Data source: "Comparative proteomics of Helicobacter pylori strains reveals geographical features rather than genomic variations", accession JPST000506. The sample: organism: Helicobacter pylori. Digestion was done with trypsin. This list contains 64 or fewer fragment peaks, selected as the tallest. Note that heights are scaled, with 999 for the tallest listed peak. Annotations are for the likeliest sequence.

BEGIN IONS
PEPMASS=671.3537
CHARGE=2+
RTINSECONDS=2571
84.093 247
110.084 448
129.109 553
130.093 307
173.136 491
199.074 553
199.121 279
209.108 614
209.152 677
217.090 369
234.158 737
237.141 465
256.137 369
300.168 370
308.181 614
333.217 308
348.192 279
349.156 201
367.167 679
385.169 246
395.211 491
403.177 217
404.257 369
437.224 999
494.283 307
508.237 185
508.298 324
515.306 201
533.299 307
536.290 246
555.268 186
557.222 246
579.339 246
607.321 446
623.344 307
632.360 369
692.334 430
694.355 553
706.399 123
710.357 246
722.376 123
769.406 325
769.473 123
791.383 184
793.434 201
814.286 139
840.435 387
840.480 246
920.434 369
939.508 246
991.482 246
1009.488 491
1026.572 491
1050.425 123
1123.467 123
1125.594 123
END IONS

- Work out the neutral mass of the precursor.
  1340.693 Da, which is the difference m/z − 1.00728 multiplied by 2.

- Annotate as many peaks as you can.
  [(199.07, "b2-H2O"), (333.22, "y3"), (385.17, "b4-H2O"), (403.18, "b4"), (404.26, "y4"), (533.30, "y5"), (555.27, "b6-H2O"), (632.36, "y6"), (692.33, "b7-H2O"), (710.36, "b7"), (769.41, "y7"), (920.43, "b9-H2O"), (939.51, "y9"), (991.48, "b10-H2O"), (1009.49, "b10"), (1026.57, "y10")]

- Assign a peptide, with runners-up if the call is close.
  ESVSVAHVEAVSK (confident)